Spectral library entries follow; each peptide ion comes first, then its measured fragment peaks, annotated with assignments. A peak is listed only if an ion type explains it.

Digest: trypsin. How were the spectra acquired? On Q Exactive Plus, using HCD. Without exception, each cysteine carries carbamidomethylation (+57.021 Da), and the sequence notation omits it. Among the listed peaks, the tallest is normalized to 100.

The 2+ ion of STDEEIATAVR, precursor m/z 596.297
84.044 | 11 "Imm-E-H2O"; 86.096 | 86 "Imm-L/I"; 102.055 | 16 "Imm-E"; 161.091 | 33 "a2"
171.075 | 27 "b2-H2O"; 175.118 | 42 "y1"; 189.086 | 30 "b2"; 199.070 | 8 "internal-TD-H2O"
215.137 | 30 "internal-EI-CO"; 217.080 | 19 "internal-TD"; 243.132 | 14 "internal-EI"; 245.075 | 27 "internal-DE"
259.091 | 8 "internal-EE"; 274.186 | 9 "y2"; 286.101 | 24 "b3-H2O"; 304.111 | 15 "b3"
345.223 | 15 "y3"; 346.121 | 8 "internal-TDE"; 374.117 | 20 "internal-DEE"; 415.141 | 10 "b4-H2O"
433.153 | 9 "b4"; 446.272 | 33 "y4"; 517.306 | 100 "y5"; 630.389 | 73 "y6"
759.431 | 51 "y7"; 888.473 | 31 "y8"; 889.473 | 32 "y8 isotope"; 1003.499 | 48 "y9"
Confidence: very high, 99%

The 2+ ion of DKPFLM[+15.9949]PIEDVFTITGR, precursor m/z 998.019
175.119 | 11 "y1"; 183.149 | 5 "internal-PI-CO"; 187.143 | 3 "internal-TI-CO"; 197.128 | 5 "internal-TI-H2O"
211.143 | 4 "internal-PI"; 215.139 | 5 "internal-TI"; 217.133 | 10 "internal-PF-CO"; 226.118 | 7 "b2-H2O"
232.139 | 3 "y2"; 243.134 | 3 "internal-IE"; 244.128 | 4 "b2"; 245.128 | 17 "internal-PF"
261.125 | 3 "internal-LM[+15.9949]"; 333.188 | 5 "y3"; 358.212 | 15 "internal-PFL"; 505.248 | 18 "internal-PFLM[+15.9949]"
547.319 | 3 "y5"; 584.310 | 3 "b5-NH3"; 601.335 | 4 "b5"; 624.333 | 5 "y11++"
684.372 | 11 "b6-CH4SO"; 694.388 | 4 "y6"; 731.346 | 3 "b6-NH3"; 748.368 | 7 "b6"
793.457 | 11 "y7"; 844.456 | 11 "y15-CH4SO++"; 876.454 | 19 "y15++"; 908.488 | 10 "y8"
940.505 | 3 "y16++"; 966.014 | 13 "parent-CH4SO++"; 1037.524 | 9 "y9"; 1150.604 | 5 "y10"
1229.645 | 3 "y11-H2O"; 1247.661 | 100 "y11"; 1330.699 | 25 "y12-CH4SO"; 1394.699 | 14 "y12"
1443.781 | 8 "y13-CH4SO"; 1507.782 | 5 "y13"; 1590.854 | 3 "y14-CH4SO"; 1687.900 | 5 "y15-CH4SO"
Confidence: very high, 99%

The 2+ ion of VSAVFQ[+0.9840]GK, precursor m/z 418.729
60.045 | 4 "Imm-S"; 72.081 | 100 "Imm-V"; 84.081 | 22 "Imm-K-NH3"; 120.081 | 35 "Imm-F"
129.102 | 23 "y1-H2O"; 130.086 | 10 "y1-NH3"; 147.113 | 17 "y1"; 159.113 | 19 "a2"
169.097 | 5 "b2-H2O"; 187.108 | 12 "b2"; 204.134 | 12 "y2"; 240.134 | 6 "b3-H2O"
258.144 | 7 "b3"; 315.167 | 5 "y3-H2O"; 333.176 | 7 "y3"; 480.247 | 12 "y4"
579.310 | 5 "y5"; 650.351 | 6 "y6"; 737.385 | 9 "y7"
Confidence: very high, 99%

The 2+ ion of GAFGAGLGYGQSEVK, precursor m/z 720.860
101.071 | 9 "a2"; 102.055 | 8 "Imm-E"; 120.081 | 100 "Imm-F"; 129.102 | 47 "y1-H2O"
130.086 | 13 "y1-NH3"; 136.076 | 30 "Imm-Y"; 143.118 | 10 "internal-GL-CO"; 147.113 | 29 "y1"
171.112 | 7 "internal-GL"; 205.097 | 12 "internal-FG"; 242.150 | 10 "internal-AGL"; 246.181 | 9 "y2"
276.132 | 8 "b3"; 333.155 | 11 "b4"; 462.257 | 14 "y4"; 556.288 | 9 "b7-H2O"
647.334 | 20 "y6"; 810.396 | 14 "y7"; 867.419 | 58 "y8"; 980.510 | 14 "y9"
1037.526 | 38 "y10"; 1108.564 | 9 "y11"; 1165.580 | 17 "y12"
Confidence: very high, 99%